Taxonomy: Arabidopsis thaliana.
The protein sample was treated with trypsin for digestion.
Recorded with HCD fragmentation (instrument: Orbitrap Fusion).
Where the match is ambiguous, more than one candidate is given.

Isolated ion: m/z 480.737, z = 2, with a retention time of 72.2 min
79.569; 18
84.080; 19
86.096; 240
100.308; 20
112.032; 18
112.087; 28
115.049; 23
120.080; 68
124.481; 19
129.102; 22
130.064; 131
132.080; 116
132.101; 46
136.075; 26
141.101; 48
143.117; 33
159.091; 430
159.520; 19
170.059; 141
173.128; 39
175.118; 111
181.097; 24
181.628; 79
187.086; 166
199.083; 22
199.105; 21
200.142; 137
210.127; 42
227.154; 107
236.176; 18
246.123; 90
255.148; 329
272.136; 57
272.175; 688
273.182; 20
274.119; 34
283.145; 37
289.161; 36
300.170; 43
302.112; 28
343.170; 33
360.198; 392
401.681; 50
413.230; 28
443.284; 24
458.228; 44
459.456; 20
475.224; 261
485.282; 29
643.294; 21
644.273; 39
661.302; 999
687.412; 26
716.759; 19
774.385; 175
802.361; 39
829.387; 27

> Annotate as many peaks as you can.
imm L/I 86.096 | imm R-NH3 112.087 | imm W 159.091 | y1 175.118 | y2-NH3 272.136 | a2 272.175 | int WD-CO 274.119 | y2 289.161 | b2 300.170 | int WD 302.112 | y3-NH3 343.170 | y3 360.198 | y4 475.224 | y5-H2O 643.294 | y5-NH3 644.273 | y5 661.302 | y6 774.385

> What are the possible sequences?
WIWDANR
Estimated confidence: 99%

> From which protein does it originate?
EP1-like glycoprotein 1 (At1g78820, Q9ZVA1), residues 93 to 99; it is shared, with other genes numbering 7.